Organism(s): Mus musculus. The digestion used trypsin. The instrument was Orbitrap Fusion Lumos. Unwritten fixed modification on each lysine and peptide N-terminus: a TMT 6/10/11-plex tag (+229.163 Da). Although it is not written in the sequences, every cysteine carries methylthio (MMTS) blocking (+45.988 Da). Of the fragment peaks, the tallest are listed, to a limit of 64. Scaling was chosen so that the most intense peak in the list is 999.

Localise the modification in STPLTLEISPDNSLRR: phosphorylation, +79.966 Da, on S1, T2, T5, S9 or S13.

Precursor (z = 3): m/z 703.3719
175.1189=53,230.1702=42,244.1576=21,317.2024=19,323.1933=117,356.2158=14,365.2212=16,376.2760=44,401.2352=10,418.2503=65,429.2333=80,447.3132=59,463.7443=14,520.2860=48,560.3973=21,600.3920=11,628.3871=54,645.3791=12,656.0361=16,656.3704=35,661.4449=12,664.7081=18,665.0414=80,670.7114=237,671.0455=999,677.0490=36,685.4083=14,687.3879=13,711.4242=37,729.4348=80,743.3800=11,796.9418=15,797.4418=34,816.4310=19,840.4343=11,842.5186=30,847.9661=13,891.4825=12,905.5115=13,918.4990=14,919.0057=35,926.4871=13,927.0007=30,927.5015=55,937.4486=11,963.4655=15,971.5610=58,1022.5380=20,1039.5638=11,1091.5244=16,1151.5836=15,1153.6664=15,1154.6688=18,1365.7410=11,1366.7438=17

The peptide is STPLTLEIS(ph)PDNSLRR; the site is S9. ion(s): b5 at 729.4348, b6 at 842.5186 and b7 at 971.5610 | fits: S9 | does not fit: T5. The assignment to S9 agrees with y5^2 at 323.1933, y7^2 at 429.2333 and y5 at 645.3791, while the assignment to S13 does not. b2 at 418.2503, b5 at 729.4348 and b7 at 971.5610 can be explained by S9 but not by T2.

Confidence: confident, 99%
What each peak is:
y1	175.12
tag ion	230.17
b1	317.20
y5^2	323.19
internal-LEI	356.22
b2	418.25
y7^2	429.23
y8-98^2	463.74
y9-98^2	520.29
a4	600.39
b4	628.39
y5	645.38
parent-98^3	670.71
b5-18	711.42
b5	729.43
y6-17	743.38
y14-98^2	796.94
y7-17	840.43
b6	842.52
b15-98^2	918.50
y8-98	926.49
b7	971.56
y9-98	1039.56
b9-98	1153.67
b9-98 M+1	1154.67
b11-98	1365.74
b11-98 M+1	1366.74
Another precursor seems to contribute: NLTEEM(ox)AGLDETIAK, 3+, precursor 703.71. Ions: y1 376.28, y2 447.31, y3 560.40, y4 661.44, b4 687.39, b5 816.43, y6 905.51, b6 963.47, b8 1091.52